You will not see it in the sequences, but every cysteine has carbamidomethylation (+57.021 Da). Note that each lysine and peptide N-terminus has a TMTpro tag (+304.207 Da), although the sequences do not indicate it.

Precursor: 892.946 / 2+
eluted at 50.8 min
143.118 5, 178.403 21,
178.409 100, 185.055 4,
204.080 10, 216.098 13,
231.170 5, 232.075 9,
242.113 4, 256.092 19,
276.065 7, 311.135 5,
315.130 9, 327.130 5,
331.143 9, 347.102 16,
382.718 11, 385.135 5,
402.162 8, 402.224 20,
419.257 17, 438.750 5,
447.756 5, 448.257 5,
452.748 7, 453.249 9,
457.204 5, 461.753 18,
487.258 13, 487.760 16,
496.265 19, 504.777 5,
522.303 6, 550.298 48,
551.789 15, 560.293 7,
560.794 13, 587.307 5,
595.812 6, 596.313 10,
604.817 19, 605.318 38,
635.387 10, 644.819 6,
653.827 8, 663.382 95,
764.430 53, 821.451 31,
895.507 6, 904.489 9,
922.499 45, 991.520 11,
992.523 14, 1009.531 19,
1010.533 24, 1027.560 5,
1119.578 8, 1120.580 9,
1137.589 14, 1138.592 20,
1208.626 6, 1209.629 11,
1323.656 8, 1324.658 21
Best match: NMITGTSQADCAVL
Match confidence: 0.99
PTMs: only the fixed ones; Molecular formula: C67[13C]7H126N18[15N]2O26S2; Calculated monoisotopic mass: 1783.8769 Da; Share of listed intensity explained: 50%; Observed mass: 1783.877 Da; Order taken from the database: C11-A12, V13-L14
Fragment matches: 204.080 internal CA-CO; 216.098 internal SQ; 231.170 y2; 232.075 internal CA; 276.065 internal DC; 315.130 internal QAD; 331.143 internal CAV; 347.102 internal ADC; 402.162 internal SQAD; 419.257 b1; 522.303 a2; 550.298 b2; 635.387 a3; 663.382 b3; 764.430 b4; 821.451 b5; 904.489 b6-H2O; 922.499 b6; 991.520 b7-H2O; 1009.531 b7; 1010.533 b7 isotope; 1119.578 b8-H2O; 1120.580 b8-H2O isotope; 1137.589 b8; 1208.626 b9; 1323.656 b10

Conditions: The sample material stems from Homo sapiens. Proteolysis was carried out with trypsin. How were the spectra acquired? On Orbitrap Fusion Lumos, using HCD.